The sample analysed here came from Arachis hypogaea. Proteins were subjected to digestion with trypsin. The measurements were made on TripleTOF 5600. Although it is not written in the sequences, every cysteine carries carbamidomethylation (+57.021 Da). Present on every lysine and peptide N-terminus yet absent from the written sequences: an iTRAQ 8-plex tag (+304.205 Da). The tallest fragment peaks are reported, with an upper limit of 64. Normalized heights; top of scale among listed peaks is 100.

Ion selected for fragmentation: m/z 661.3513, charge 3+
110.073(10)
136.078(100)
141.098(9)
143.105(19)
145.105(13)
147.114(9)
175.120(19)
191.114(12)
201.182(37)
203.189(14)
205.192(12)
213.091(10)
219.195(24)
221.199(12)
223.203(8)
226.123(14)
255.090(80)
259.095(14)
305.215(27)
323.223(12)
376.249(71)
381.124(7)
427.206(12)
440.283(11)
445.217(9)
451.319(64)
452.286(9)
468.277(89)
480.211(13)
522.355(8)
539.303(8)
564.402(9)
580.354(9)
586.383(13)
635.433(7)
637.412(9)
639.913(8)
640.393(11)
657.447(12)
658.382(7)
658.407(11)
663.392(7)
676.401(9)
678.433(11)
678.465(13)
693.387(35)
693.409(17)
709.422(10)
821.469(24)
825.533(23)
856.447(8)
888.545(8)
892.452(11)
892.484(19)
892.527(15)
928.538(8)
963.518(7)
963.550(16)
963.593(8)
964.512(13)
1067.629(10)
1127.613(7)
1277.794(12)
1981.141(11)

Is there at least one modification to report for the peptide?
None.

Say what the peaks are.
  136.078 Y immonium
  175.120 y1
  440.283 a1
  468.277 b1
  658.382 y5
  693.387 b3
  856.447 b4
  892.484 y7
  963.518 y8

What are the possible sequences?
YPQYYAAYQELLR
Chance of being right: 0.99
Also possible: nothing close

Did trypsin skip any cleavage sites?
No missed cleavages.

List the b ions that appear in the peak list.
b1, b3 and b4.

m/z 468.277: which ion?
That's b1 at m/z 468.277, in other words the first residue (Y), charge 1+.